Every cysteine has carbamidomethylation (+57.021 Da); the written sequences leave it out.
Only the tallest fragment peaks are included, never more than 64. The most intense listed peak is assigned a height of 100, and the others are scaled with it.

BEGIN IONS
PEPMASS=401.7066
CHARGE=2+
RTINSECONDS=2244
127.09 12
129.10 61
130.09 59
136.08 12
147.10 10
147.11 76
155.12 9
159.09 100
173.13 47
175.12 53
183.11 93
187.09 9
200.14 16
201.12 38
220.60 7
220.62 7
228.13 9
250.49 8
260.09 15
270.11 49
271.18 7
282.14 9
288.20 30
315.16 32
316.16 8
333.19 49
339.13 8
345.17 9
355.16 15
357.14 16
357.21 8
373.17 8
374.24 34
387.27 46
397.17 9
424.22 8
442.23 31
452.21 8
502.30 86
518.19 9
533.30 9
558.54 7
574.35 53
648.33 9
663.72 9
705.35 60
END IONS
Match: PGDSLWK (prob. 99%)
PTMs: none; Chemical formula: C37H55N9O11; Mass error: -4.3 ppm; Bonds covered: 6 of 6; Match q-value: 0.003; Observed mass: 801.399 Da; Order not shown by the fragments: none
Peak assignments: 127.09 (a2), 129.10 (y1-H2O), 130.09 (y1-NH3), 147.11 (y1), 159.09 (immonium W), 260.09 (internal-GDS), 270.11 (b3), 316.16 (y2-NH3), 333.19 (y2), 339.13 (b4-H2O), 357.14 (b4), 373.17 (internal-GDSL), 452.21 (b5-H2O), 533.30 (y4), 648.33 (y5), 705.35 (y6)

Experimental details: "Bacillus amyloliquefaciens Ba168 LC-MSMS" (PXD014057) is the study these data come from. Species of origin: Bacillus amyloliquefaciens. Sample conditions: strain: Ba168 (CGMCC 6462); material: culture supernatant proteins; medium: inorganic nitrogen medium (glucose, ammonium sulfate); time: 72 h; extract: ammonium sulfate precipitate, tryptic digest. Digested with trypsin. Measured on Q Exactive.